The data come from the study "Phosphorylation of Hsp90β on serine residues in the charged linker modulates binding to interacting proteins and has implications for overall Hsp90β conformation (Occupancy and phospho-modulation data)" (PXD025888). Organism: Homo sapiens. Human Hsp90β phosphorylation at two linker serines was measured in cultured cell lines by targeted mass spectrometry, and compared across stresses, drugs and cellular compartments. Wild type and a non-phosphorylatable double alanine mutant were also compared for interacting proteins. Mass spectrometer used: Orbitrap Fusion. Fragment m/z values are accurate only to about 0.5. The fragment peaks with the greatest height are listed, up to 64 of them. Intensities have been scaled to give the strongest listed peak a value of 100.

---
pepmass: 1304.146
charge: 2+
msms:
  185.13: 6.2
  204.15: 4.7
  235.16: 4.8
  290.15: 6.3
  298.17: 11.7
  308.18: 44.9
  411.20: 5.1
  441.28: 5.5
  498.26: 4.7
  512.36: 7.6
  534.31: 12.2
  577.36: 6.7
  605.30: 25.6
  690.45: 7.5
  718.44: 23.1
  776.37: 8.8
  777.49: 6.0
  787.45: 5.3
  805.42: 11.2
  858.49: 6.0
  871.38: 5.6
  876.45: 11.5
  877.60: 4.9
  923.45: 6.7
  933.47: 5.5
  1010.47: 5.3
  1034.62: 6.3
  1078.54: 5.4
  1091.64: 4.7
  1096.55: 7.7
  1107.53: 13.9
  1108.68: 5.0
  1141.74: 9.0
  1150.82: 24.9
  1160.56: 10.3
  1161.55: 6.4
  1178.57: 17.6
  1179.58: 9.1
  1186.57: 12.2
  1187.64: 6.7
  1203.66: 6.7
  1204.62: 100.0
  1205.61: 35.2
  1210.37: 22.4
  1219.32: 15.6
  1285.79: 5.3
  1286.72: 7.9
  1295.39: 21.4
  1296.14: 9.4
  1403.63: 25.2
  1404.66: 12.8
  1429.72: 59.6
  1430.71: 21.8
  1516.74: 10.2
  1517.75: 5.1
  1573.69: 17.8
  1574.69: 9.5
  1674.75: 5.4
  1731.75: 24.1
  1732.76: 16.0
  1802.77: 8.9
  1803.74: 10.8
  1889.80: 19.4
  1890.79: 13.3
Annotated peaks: 185.13: y1, 290.15: b3-H2O, 308.18: b3, 441.28: y3, 512.36: y4, 534.31: b5, 577.36: a6, 605.30: b6, 690.45: a7, 718.44: b7, 776.37: y6, 787.45: b8-H2O, 805.42: b8, 858.49: b9-H2O, 876.45: b9, 877.60: b9+i, 923.45: y7, 933.47: b10, 1010.47: y8, 1034.62: b11, 1091.64: b12, 1107.53: y9, 1108.68: y9+i, 1141.74: y22-H2O^2, 1150.82: y22^2, 1160.56: b13-H2O, 1178.57: b13, 1179.58: b13+i, 1186.57: y10-H2O, 1204.62: y10, 1205.61: y10+i, 1219.32: y23^2, 1295.39: precursor-H2O^2, 1403.63: b15, 1404.66: b15+i, 1429.72: y12, 1430.71: y12+i, 1516.74: y13, 1517.75: y13+i, 1573.69: y14, 1574.69: y14+i, 1674.75: y15, 1731.75: y16, 1732.76: y16+i, 1802.77: y17, 1803.74: y17+i, 1889.80: y18, 1890.79: y18+i
Call: LGHPEALSAGTGSPQPPSFTYAQQR(+10) (99%)
Chemical formula: C108[13C]6H173N29[15N]4O37
Calculated monoisotopic mass: 2606.2753 Da
Share of listed intensity explained: 86%
Stretches of unproven order: L1-G2, P4-E5, P14-Q15, T20-Y21